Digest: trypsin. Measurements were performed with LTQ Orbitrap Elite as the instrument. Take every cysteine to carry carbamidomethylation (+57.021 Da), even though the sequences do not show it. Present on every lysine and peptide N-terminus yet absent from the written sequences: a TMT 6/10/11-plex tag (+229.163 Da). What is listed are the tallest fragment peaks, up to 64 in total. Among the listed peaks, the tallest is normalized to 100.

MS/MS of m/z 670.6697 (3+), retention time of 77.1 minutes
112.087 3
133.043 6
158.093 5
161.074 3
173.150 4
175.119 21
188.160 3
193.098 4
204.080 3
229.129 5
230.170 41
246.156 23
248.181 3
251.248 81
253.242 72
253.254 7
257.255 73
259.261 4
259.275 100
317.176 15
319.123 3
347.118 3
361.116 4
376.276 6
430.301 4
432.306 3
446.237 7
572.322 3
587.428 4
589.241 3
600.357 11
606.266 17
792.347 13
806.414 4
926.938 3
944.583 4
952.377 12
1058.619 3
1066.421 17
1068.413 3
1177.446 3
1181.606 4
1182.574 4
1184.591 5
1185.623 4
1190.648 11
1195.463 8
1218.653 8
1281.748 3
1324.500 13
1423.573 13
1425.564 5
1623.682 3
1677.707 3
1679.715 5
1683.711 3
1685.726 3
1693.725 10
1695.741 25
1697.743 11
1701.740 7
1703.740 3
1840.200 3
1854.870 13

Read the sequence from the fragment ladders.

Since the precursor at m/z 670.6697 has charge 3+, its neutral mass is 2008.987 Da.

From the C-terminus, the y series, with water plus one proton (19.018) as its origin:
y1 175.119: +156.101 = R
y2 246.156: +71.037 = A
y4 446.237: +200.081 = possibly A + E (order not shown)
y5 606.266: +160.029 = C(+57.02)
y6 792.347: +186.081 = W
y7 952.377: +160.030 = C(+57.02)
y8 1066.421: +114.044 = N
y9 1195.463: +129.042 = E
y10 1324.500: +129.037 = E
y11 1423.573: +99.073 = V
From the last y ion up to MH+: 586.42 = K(+229.16) with the terminal +229.16

Here is the b series, read from the N-terminus and starting from a proton (1.007):
b1 587.428: +586.421 = K(+229.16) with the terminal +229.16
b? 944.583: +357.155 = residues not identified by this step
b? 1058.619: +114.036 = N
b? 1218.653: +160.034 = C(+57.02)

Putting the steps together: KVEENCWC(200.081 Da)AR. This is not a full sequence.

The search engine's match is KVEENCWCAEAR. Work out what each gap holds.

AE accounts for the 200.081 gap (calc. 200.080).
Whole peptide: calculated 2008.986 Da, measured 2008.987.

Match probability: 99%
Matched peaks:
175.119,y1 +R
246.156,y2 +A
446.237,y4 +AE
606.266,y5 +C
792.347,y6 +W
952.377,y7 +C
1066.421,y8 +N
1195.463,y9 +E
1324.500,y10 +E
1423.573,y11 +V
587.428,b1 +K
944.583,b4 +VEE
1058.619,b5 +N
1218.653,b6 +C
158.093,y1-NH3
229.129,y2-NH3
589.241,y5-NH3
1177.446,y9-H2O
361.116,internal-CAE
112.087,immonium R-NH3
133.043,immonium C(cam)
230.170,intact tag